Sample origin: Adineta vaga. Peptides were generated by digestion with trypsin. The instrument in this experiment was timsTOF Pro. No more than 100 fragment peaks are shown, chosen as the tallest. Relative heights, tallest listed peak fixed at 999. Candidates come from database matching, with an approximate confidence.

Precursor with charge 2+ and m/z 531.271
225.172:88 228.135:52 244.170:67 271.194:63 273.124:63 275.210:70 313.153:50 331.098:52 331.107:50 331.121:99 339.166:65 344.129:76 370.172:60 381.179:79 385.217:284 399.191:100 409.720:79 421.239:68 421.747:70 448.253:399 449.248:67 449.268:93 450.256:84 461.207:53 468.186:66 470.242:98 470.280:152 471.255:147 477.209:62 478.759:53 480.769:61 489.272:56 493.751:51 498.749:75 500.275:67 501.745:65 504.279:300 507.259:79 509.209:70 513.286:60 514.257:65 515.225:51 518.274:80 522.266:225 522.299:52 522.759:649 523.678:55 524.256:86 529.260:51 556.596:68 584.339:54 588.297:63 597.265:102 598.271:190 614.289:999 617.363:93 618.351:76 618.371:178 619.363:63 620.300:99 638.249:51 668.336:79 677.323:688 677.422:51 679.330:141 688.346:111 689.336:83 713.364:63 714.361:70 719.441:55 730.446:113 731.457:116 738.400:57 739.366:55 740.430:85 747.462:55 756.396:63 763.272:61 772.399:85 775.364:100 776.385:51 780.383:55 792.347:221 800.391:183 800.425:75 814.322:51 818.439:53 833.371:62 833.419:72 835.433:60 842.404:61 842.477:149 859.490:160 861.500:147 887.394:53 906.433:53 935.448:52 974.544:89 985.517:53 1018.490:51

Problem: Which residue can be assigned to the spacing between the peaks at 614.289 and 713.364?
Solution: Observed 99.075, residue mass 99.068, matched to valine (V).

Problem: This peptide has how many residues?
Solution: 10 residues in total.

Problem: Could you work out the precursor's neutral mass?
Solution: Neutral mass = 2 × (m/z − 1.00728) = 1060.527 Da.

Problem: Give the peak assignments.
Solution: y4 448.253; y6 620.300; y7 677.323; y7++ 339.166; y8 792.347; b3 385.217; b6 614.289; b7 713.364; b8 800.391; b6-NH3 597.265; a8 772.399; precursor-H2O++ 522.266; precursor-NH3++ 522.759

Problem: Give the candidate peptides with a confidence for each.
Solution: RLDGGDVSSR
Reliability: confident
Probable second peptide in the scan: SNELINDKK/2 at m/z 530.79, with y2 275.210; y4 504.279; y5 617.363; y6 730.446; y7 859.490